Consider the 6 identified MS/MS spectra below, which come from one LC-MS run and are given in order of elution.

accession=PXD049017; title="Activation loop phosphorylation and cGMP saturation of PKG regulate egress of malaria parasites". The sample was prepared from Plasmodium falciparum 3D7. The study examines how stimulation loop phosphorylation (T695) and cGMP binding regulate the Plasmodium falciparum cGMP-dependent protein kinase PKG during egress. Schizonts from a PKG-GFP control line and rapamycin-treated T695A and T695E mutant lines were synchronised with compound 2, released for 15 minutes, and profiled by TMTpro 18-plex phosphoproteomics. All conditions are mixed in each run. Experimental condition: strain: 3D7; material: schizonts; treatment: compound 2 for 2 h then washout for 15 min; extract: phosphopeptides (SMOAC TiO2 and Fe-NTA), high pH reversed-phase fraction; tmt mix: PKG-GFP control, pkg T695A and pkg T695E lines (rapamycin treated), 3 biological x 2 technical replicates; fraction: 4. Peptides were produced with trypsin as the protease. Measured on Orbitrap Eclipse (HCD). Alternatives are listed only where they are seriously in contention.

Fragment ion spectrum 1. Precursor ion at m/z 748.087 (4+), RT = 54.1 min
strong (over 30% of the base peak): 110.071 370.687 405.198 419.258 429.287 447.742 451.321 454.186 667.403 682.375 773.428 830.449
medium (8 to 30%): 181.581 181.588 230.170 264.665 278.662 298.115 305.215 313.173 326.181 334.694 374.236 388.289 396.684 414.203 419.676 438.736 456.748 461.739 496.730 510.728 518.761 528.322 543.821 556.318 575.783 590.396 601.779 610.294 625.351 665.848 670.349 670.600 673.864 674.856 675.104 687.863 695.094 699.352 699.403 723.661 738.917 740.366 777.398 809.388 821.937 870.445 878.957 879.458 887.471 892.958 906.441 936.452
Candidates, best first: {"[+304.2071]-NHS[+79.9663]DS[+79.9663]INNS[+79.9663]INYNDIHRK[+304.2071]": 0.99}
PTMs: a TMTpro tag on the N-terminus, phosphorylation on S3, phosphorylation on S5, phosphorylation on S9 and a TMTpro tag on K18
Cleavages seen: 10 of 17
Assignments: 110.071 immonium H | 278.662 b2(2+) | 305.215 tag ion | 313.173 b3-98(2+) | 370.687 b4-98(2+) | 419.258 b1 | 419.676 b4(2+) | 429.287 y4(2+) | 451.321 y1 | 454.186 b5-98(2+) | 510.728 b6-98(2+) | 528.322 a2 | 543.821 y6(2+) | 556.318 b2 | 590.396 y2-17 | 625.351 y7(2+) | 673.864 y8-17(2+) | 682.375 y8(2+) | 738.917 y9(2+) | 740.366 b4-98 | 773.428 y10-98(2+) | 830.449 y11-98(2+) | 887.471 y12-98(2+) | 936.452 y12(2+)

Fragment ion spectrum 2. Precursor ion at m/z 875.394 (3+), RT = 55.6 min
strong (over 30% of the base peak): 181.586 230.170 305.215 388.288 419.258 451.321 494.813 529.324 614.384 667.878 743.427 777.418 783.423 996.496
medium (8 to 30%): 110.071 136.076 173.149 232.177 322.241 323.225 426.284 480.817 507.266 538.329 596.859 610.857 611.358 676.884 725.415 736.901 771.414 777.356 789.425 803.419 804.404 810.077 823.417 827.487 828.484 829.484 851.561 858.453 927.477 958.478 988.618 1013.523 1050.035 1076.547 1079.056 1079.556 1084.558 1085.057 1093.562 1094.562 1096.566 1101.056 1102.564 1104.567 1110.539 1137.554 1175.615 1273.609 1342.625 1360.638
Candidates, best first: {"[+304.2071]-NK[+304.2071]HS[+79.9663]YNS[+79.9663]S[+79.9663]DEYK[+304.2071]": 0.98}
PTMs: a TMTpro tag on the N-terminus, a TMTpro tag on K2, phosphorylation on S4, phosphorylation on S7, phosphorylation on S8 and a TMTpro tag on K12
Cleavages seen: 7 of 11
Assignments: 110.071 immonium H | 136.076 immonium Y | 305.215 tag ion | 419.258 b1 | 426.284 b2(2+) | 451.321 y1 | 494.813 b3(2+) | 529.324 b4-98(2+) | 610.857 b5-98(2+) | 611.358 b5-98(2+) M+1 | 614.384 y2 | 667.878 b6-98(2+) | 725.415 y3-18 | 743.427 y3 | 851.561 b2 | 858.453 y4 | 927.477 y5-98 | 988.618 b3

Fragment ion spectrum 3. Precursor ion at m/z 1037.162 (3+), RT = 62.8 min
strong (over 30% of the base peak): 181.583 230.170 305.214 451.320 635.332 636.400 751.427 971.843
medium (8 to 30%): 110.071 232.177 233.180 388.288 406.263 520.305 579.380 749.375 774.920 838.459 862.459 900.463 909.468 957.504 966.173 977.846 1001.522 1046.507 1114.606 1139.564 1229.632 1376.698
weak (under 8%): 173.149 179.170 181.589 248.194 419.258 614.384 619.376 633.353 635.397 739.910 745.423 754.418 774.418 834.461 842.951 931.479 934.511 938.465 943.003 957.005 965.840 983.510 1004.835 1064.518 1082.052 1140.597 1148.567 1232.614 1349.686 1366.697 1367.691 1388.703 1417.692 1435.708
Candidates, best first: {"[+304.2071]-TNDNLSDK[+304.2071]S[+79.9663]HDIY[+79.9663]SN[+0.9840]GQK[+304.2071]": 0.90}
PTMs: a TMTpro tag on the N-terminus, a TMTpro tag on K8, phosphorylation on S9, phosphorylation on Y13, deamidation on N15 and a TMTpro tag on K18
Cleavages seen: 11 of 17
Assignments: 110.071 immonium H | 305.214 tag ion | 406.263 b1 | 451.320 y1 | 520.305 b2 | 579.380 y2 | 619.376 y3-17 | 635.332 b3 | 636.400 y3 | 739.910 b8-18(2+) | 749.375 b4 | 751.427 y4 | 834.461 a5 | 838.459 y5 | 862.459 b5 | 909.468 b11-98(2+) | 931.479 b6-18 | 1046.507 b7-18 | 1064.518 b7

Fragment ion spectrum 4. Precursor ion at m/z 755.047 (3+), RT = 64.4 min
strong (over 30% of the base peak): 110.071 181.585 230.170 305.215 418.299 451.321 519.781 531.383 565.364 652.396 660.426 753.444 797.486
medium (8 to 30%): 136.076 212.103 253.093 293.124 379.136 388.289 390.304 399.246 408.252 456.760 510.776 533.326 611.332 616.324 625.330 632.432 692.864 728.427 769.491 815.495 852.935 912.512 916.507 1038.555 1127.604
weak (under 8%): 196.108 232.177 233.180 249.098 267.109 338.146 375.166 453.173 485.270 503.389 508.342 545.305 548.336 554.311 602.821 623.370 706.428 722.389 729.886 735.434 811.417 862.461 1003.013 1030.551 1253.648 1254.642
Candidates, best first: {"[+304.2071]-LIEHN[+0.9840]GS[+79.9663]PNYTSNK[+304.2071]": 0.90}
PTMs: a TMTpro tag on the N-terminus, deamidation on N5, phosphorylation on S7 and a TMTpro tag on K14
Cleavages seen: 13 of 13
Assignments: 110.071 immonium H | 136.076 immonium Y | 212.103 internal PN | 249.098 internal EH-18 | 253.093 internal HN[+0.9840] | 267.109 internal EH | 305.215 tag ion | 375.166 internal PNY | 390.304 a1 | 399.246 b4(2+) | 418.299 b1 | 451.321 y1 | 456.760 b5(2+) | 485.270 b6(2+) | 503.389 a2 | 519.781 b7-98(2+) | 531.383 b2 | 548.336 y2-17 | 565.364 y2 | 625.330 b9-98(2+) | 632.432 a3 | 652.396 y3 | 660.426 b3 | 722.389 prec-98(3+) | 735.434 y4-18 | 753.444 y4 | 769.491 a4 | 797.486 b4 | 912.512 b5 | 916.507 y5 | 1030.551 y6 | 1038.555 b7-98 | 1127.604 y7 | 1253.648 y9-98 | 1254.642 y9-98 M+1

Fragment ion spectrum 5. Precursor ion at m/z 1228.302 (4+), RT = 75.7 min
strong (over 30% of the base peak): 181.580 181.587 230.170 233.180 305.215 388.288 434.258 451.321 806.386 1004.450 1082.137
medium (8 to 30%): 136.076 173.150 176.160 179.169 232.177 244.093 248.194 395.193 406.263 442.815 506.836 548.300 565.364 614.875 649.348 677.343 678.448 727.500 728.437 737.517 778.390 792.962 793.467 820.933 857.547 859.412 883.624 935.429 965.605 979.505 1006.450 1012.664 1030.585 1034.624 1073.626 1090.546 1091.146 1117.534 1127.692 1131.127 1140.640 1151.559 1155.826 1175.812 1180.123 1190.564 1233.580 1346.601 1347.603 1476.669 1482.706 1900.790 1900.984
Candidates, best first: {"[+304.2071]-ENEEES[+79.9663]LNDQNENK[+304.2071]DEET[+79.9663]S[+79.9663]QDENITDEK[+304.2071]K[+304.2071]": 0.95}
PTMs: a TMTpro tag on the N-terminus, phosphorylation on S6, a TMTpro tag on K14, phosphorylation on T18, phosphorylation on S19, a TMTpro tag on K28 and a TMTpro tag on K29
Cleavages seen: 12 of 28
Assignments: 305.215 tag ion | 406.263 a1 | 434.258 b1 | 451.321 y1 | 506.836 y3(2+) | 548.300 b2 | 614.875 y5(2+) | 649.348 a3 | 677.343 b3 | 728.437 y7(2+) | 778.390 a4 | 792.962 y8(2+) | 793.467 y8(2+) M+1 | 806.386 b4 | 883.624 y2 | 935.429 b5 | 1004.450 b6-98 | 1012.664 y3 | 1117.534 b7-98 | 1127.692 y4 | 1346.601 b9-98 | 1347.603 b9-98 M+1 | 1482.706 y16-17(2+) | 1900.790 b26-98(2+)

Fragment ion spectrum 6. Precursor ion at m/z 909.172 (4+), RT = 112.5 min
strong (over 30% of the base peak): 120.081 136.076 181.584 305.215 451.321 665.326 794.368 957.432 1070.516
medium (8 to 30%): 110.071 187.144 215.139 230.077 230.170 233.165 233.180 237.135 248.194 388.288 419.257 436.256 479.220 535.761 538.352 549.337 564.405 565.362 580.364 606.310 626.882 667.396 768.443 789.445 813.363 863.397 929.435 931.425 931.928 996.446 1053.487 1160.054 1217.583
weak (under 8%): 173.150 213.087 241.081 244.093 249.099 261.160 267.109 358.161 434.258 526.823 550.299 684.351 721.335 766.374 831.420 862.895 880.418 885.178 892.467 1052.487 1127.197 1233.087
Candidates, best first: {"[+304.2071]-MNDEYLFLTLEHVS[+79.9663]DDDNRDTC[+57.0215]NK[+304.2071] via the M+1 peak": 0.98}
PTMs: a TMTpro tag on the N-terminus, phosphorylation on S14, carbamidomethylation on C22 and a TMTpro tag on K24
Cleavages seen: 11 of 23
Assignments: 110.071 immonium H | 120.081 immonium F | 136.076 immonium Y | 187.144 internal LT-28 | 215.139 internal LT | 230.077 internal ND | 233.165 internal LF-28 | 237.135 internal HV | 249.099 internal EH-18 | 261.160 internal LF | 267.109 internal EH | 305.215 tag ion | 436.256 b1 | 451.321 y1 | 550.299 b2 | 565.362 y2 | 606.310 y7(2+) | 665.326 b3 | 721.335 y9(2+) | 766.374 a4 | 794.368 b4 | 813.363 y11-98(2+) | 862.895 y12-98(2+) | 863.397 y12-98(2+) M+1 | 929.435 a5 | 931.425 y13-98(2+) | 931.928 y13-98(2+) M+1 | 957.432 b5 | 1053.487 b6-17 | 1070.516 b6 | 1217.583 b7 | 1233.087 y18-98(2+)